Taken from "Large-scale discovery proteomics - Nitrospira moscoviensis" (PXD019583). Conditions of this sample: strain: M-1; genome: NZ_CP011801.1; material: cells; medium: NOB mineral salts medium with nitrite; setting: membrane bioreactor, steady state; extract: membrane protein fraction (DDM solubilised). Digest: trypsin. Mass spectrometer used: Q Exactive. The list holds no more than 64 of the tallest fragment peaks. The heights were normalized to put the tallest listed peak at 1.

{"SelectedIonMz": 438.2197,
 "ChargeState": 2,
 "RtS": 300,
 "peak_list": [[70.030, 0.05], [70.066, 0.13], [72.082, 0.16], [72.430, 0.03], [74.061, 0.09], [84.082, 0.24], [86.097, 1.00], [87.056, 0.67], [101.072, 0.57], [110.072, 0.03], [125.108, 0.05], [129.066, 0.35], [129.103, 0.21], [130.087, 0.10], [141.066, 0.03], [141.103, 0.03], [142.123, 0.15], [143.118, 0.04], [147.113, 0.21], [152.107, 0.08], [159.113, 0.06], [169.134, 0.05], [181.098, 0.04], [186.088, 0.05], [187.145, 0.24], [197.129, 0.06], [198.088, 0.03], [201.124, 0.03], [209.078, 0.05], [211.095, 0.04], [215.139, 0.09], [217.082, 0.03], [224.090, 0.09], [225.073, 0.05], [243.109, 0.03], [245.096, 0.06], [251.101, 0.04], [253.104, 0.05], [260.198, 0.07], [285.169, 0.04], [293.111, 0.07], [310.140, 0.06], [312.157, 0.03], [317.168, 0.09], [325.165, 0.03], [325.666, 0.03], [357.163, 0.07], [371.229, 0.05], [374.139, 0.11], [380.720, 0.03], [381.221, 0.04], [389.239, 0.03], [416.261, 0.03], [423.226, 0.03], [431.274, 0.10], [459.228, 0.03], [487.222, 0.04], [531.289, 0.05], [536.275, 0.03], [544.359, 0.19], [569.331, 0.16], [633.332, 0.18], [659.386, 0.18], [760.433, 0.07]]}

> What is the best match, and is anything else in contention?
GANPM[Oxidation]EIK
Assignment confidence: 99%

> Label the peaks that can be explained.
y1 = 147.113, y2 = 260.198, y3 = 389.239, y4 = 536.275, y5 = 633.332, y5 2+ = 317.168, b2 = 129.066, b3 = 243.109, y1-H2O = 129.103, y1-NH3 = 130.087, y3-H2O = 371.229, y5-CH4SO = 569.331, y5-CH4SO 2+ = 285.169, a2 = 101.072, PM[Oxidation]E internal = 374.139, PM[Oxidation]EI internal = 487.222, imm. P = 70.066, imm. K-NH3 = 84.082, imm. L/I = 86.097, imm. N = 87.056

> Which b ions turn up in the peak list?
b2 and b3.